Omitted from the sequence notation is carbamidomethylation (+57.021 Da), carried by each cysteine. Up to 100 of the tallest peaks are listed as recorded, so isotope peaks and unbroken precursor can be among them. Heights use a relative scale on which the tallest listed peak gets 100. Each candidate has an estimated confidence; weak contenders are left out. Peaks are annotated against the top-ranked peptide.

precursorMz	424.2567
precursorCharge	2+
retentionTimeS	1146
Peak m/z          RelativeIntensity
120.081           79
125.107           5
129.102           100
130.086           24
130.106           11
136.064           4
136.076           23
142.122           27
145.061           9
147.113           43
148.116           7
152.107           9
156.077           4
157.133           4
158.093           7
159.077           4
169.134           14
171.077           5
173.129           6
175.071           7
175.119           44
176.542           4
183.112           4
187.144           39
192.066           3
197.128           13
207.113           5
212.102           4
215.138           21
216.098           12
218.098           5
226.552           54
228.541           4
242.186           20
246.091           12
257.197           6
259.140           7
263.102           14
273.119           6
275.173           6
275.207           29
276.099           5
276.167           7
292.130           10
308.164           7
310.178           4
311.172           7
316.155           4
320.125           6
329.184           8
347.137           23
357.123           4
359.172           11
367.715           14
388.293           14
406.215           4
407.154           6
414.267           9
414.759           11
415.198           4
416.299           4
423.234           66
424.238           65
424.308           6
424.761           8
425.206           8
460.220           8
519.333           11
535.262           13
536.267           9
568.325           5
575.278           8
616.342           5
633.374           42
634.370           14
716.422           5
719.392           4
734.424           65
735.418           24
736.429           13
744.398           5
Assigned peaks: 147.113 -> y1 +K, 275.207 -> y2 +K, 388.293 -> y3 +L, 519.333 -> y4 +M, 633.374 -> y5 +N, 734.424 -> y6 +T, 367.715 -> y6 2+, 215.138 -> b2 +LT, 329.184 -> b3 +N, 460.220 -> b4 +M, 129.102 -> y1-H2O, 130.086 -> y1-NH3, 257.197 -> y2-H2O, 616.342 -> y5-NH3, 716.422 -> y6-H2O, 197.128 -> b2-H2O, 311.172 -> b3-H2O, 187.144 -> a2, 347.137 -> internal-TNM, 359.172 -> internal-NML, 130.106 -> y1-H2O isotope, 148.116 -> y1 isotope
ID: LTNMLKK
Assignment confidence: confident
Chemical formula: C37H70N10O10S | Calculated monoisotopic mass: 846.4997 Da | Mass error: -1.0 ppm | Bonds covered: 6 of 6 | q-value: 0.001 | Protein match: L-lysine 2,3-aminomutase (ablA, A0ABX5QU99) | Position in protein: 217-223 | Species: Fervidobacterium changbaicum | Termini: one end was not made by the enzyme | Order not fixed by the main ion series: none

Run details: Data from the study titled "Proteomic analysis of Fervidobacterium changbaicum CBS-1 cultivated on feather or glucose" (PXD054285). Organism: Fervidobacterium changbaicum. Recorded for this sample: strain: CBS-1; genome: CP026721. Digested with trypsin. The data come from Orbitrap Exploris 480.